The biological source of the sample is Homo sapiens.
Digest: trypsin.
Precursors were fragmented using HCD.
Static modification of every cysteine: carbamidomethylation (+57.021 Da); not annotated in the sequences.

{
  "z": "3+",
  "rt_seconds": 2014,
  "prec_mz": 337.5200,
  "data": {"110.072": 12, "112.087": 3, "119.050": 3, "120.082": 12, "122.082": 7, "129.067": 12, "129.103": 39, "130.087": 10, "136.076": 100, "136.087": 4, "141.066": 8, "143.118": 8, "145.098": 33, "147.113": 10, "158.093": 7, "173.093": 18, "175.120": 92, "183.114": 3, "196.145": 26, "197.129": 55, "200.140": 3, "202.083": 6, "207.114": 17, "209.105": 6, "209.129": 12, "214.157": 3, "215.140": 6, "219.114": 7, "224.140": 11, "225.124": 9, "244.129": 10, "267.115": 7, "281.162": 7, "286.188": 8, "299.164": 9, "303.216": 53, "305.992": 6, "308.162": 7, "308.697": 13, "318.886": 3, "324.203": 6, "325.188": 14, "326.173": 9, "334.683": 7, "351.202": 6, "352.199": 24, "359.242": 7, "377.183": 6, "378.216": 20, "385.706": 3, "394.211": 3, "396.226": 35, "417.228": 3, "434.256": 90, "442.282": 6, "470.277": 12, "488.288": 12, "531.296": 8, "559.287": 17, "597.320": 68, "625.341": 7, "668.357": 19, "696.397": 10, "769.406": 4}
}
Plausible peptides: {"QLTAYMKR": "99%"}
Mods: none
Chemical formula: C44H75N13O12S
Calculated monoisotopic mass: 1009.5379 Da
Cleavages seen: 6 of 7
Protein match: Cytoplasmic dynein 1 heavy chain 1 (DYNC1H1, Q14204)
Residues: 657-664
Taxon: Homo sapiens
Assigned peaks: 112.09 imm R-NH3, 136.08 imm Y, 145.10 int. TA-CO, 158.09 y1-NH3, 173.09 int. TA, 175.12 y1, 197.13 int. LT-H2O, 214.16 a2, 215.14 int. LT, 224.14 b2-H2O, 225.12 b2-NH3, 286.19 y2-NH3, 299.16 y4^2, 303.22 y2, 325.19 b3-H2O, 326.17 b3-NH3, 334.68 y5^2, 396.23 b4-H2O, 417.23 y3-NH3, 434.26 y3, 559.29 b5-H2O, 597.32 y4, 668.36 y5, 769.41 y6